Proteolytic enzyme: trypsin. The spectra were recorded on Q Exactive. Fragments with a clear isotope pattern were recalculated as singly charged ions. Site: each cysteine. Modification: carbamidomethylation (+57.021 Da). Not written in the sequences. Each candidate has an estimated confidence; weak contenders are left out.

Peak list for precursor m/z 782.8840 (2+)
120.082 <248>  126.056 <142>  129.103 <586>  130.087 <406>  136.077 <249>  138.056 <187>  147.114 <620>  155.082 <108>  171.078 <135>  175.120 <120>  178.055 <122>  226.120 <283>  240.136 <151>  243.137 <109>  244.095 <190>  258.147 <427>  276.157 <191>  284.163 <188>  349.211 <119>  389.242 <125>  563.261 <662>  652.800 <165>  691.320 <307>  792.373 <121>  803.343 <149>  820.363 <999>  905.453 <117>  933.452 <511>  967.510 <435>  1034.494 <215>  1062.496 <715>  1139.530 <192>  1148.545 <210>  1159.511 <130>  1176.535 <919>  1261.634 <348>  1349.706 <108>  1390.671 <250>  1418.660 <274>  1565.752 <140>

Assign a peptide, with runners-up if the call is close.
1. RQYDQEIENLEK: 0.99

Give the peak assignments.
820.363 b6, 1176.535 b9, 1062.496 b8, 563.261 b4, 147.114 y1, 129.103 y1-18, 933.452 b7, 258.147 y2-18, 130.087 y1-17, 691.320 b5, 1418.660 b11, 1390.671 a11, 136.077 immonium Y, 1034.494 a8, 1148.545 a9, 276.157 y2, 244.095 int. DQ, 803.343 b6-17, 1159.511 b9-17, 389.242 y3, 792.373 a6, 905.453 a7, 243.137 int. EI

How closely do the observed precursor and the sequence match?
Using the theoretical m/z of 782.8837, one obtains an error of +0.3 ppm.

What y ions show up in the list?
y1, y2 and y3.

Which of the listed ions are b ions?
b4, b5, b6, b7, b8, b9 and b11.

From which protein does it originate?
STE20-like serine/threonine-protein kinase (SLK, Q9H2G2), residues 872 to 883.